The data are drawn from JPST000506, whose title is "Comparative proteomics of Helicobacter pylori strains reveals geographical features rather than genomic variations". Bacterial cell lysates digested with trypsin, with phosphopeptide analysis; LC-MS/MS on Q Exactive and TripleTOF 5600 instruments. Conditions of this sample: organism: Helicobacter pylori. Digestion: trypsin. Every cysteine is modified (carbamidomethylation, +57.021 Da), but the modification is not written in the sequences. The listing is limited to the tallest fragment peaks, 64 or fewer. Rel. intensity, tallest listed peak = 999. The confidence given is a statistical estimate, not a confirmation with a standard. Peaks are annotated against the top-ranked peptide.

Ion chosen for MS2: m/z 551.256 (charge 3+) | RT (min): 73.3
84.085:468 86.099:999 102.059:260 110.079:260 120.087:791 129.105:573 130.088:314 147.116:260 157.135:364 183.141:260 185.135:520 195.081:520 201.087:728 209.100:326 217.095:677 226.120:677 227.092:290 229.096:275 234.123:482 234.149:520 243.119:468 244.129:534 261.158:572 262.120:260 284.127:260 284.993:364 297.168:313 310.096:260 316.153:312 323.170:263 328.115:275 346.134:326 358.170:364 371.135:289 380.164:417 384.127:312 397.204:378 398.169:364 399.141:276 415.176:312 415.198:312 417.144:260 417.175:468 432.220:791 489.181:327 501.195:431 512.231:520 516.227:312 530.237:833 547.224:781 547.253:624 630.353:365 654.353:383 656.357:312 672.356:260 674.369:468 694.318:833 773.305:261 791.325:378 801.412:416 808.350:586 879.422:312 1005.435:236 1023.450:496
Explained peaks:
- 86.099: Imm-L/I
- 130.088: y1-NH3
- 157.135: a2
- 244.129: y2-NH3
- 261.158: y2
- 316.153: internal-TDV
- 358.170: y3-NH3
- 397.204: b4-H2O
- 415.198: y4-NH3
- 432.220: y4
- 512.231: y10²⁺
- 530.237: b5
- 547.253: y5
- 694.318: y6
- 791.325: y7-NH3
- 808.350: y7
- 1005.435: y10-H2O
- 1023.450: y10
Candidate peptides:
1. IAETDVSGANFDGNNK [90%]
Molecular formula: C68H106N20O28 | Explained intensity: 34% | Order taken from the database: I1-D5, S7-A9, G13-N14, N15-K16